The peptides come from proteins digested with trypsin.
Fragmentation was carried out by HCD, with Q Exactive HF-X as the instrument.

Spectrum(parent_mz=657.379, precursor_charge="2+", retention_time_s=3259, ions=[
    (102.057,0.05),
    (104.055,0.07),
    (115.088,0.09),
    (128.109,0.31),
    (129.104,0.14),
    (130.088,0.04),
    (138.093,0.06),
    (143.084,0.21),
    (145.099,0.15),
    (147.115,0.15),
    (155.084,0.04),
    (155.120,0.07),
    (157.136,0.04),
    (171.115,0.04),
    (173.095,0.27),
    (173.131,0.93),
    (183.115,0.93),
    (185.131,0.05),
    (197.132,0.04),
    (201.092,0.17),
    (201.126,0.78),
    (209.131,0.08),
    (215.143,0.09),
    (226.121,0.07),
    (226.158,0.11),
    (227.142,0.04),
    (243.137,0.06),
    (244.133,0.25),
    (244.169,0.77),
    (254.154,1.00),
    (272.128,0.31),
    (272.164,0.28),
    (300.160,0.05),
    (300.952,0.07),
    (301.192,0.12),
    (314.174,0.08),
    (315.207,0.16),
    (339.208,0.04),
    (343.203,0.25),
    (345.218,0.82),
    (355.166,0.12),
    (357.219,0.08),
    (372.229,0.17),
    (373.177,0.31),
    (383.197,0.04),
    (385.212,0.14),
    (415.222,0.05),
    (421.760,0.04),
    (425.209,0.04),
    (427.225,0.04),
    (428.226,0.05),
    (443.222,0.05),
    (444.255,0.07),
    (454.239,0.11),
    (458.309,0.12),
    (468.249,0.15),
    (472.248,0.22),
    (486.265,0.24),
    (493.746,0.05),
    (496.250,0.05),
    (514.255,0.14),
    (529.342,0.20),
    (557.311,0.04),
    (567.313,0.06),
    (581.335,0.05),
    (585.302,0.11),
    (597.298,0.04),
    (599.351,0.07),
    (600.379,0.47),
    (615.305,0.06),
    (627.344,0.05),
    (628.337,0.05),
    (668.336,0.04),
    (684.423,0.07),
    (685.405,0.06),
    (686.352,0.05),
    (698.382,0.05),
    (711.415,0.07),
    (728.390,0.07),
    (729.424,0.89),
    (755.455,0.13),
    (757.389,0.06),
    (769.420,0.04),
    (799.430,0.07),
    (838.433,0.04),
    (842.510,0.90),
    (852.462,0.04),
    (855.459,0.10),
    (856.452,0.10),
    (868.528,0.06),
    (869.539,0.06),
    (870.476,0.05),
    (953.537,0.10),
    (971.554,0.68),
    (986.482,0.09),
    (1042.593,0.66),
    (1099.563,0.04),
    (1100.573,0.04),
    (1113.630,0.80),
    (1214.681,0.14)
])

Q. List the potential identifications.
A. VTAAEIEAAITPK
Estimated probability: 99%

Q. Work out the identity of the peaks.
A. 254.15 (b3-H2O); 183.12 (b2-H2O); 173.13 (a2); 842.51 (y8); 729.42 (y7); 345.22 (y3); 1113.63 (y11); 201.13 (b2); 244.17 (y2); 971.55 (y9); 1042.59 (y10); 600.38 (y6); 373.18 (internal TAAE); 272.13 (internal AAE); 272.16 (b3); 173.10 (internal TA); 343.20 (b4); 244.13 (internal TAA); 472.25 (b5); 143.08 (internal AA); 529.34 (y5); 315.21 (a4); 145.10 (internal TA-CO); 147.12 (y1); 1214.68 (y12); 385.21 (internal AAEI); 129.10 (y1-H2O); 454.24 (b5-H2O); 226.16 (y2-H2O); 856.45 (b9); 953.54 (y9-H2O); 115.09 (internal AA-CO); 215.14 (internal IT); 314.17 (internal AEI); 357.22 (internal AAIT); 226.12 (internal TAA-H2O); 711.42 (y7-H2O); 444.26 (a5); 243.14 (internal EI); 443.22 (internal AEIE); 185.13 (internal AI); 102.06 (E immonium); 130.09 (y1-NH3); 227.14 (y2-NH3); 197.13 (internal IT-H2O); 421.76 (y8²⁺); 155.08 (internal TA-H2O); 157.14 (internal AI-CO)

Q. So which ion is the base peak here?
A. Ion: b3-H2O. m/z: 254.154. Corresponds to the first 3 residues (VTA), charge 1+ after loss of water.

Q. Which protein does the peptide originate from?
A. Aminotransferase (aspB, A0A1D2K806, Brochothrix thermosphacta), residues 153 to 165.

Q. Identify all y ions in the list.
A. y1, y2, y3, y5, y6, y7, y8, y9, y10, y11 and y12.

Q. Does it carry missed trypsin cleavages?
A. The peptide contains none.